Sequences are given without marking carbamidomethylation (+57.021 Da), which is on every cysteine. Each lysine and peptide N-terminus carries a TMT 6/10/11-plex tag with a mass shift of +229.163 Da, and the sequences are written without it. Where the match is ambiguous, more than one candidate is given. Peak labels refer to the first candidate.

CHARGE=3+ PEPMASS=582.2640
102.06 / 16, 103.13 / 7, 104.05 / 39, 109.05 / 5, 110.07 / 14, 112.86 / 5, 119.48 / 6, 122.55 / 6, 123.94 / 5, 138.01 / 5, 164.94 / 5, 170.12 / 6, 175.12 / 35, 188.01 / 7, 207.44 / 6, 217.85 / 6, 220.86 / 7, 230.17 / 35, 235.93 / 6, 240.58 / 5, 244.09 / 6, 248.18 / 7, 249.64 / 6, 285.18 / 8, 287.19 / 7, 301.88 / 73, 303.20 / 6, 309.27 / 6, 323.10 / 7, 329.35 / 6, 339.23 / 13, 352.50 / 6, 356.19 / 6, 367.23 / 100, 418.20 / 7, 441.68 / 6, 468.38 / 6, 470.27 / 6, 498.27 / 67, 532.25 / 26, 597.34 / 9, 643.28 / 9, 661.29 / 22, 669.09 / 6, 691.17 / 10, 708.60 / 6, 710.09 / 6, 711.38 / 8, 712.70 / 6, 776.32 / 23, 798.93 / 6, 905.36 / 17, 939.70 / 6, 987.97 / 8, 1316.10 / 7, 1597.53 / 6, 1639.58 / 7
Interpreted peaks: immonium E at 102.06, immonium M at 104.05, immonium H at 110.07, y1 at 175.12, cleaved tag at 230.17, NE internal at 244.09, b2(2+) at 249.64, a1 at 339.23, b4(2+) at 356.19, b1 at 367.23, y3 at 418.20, a2 at 470.27, b2 at 498.27, y4 at 532.25, b3 at 597.34, y5-H2O at 643.28, y5 at 661.29, b4 at 711.38, y6 at 776.32, y7 at 905.36
What it could be:
1. HMVNEEDENQDR (confidence 0.99)
Elemental formula: C66[13C]4H110N21[15N]O28S
Calculated mass: 1743.7685 Da
Explained intensity: 61%
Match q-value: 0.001
Taxon: Mus musculus
Order not shown by the fragments: Q10-D11

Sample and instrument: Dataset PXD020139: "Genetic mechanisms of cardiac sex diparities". In terms of species, the sample is from Mus musculus. Hearts lysed with or without subcellular fractionation, reduced (TCEP), alkylated (CAM), methanol/chloroform precipitated, trypsin digested, TMT 10-plex labelled (adult) or label-free (e9.5), StageTip or high-pH reversed-phase fractionated into 10 fractions, LC-MS/MS on Q Exactive HF. enzyme=trypsin. The spectra come from Q Exactive HF, and fragmentation was by HCD.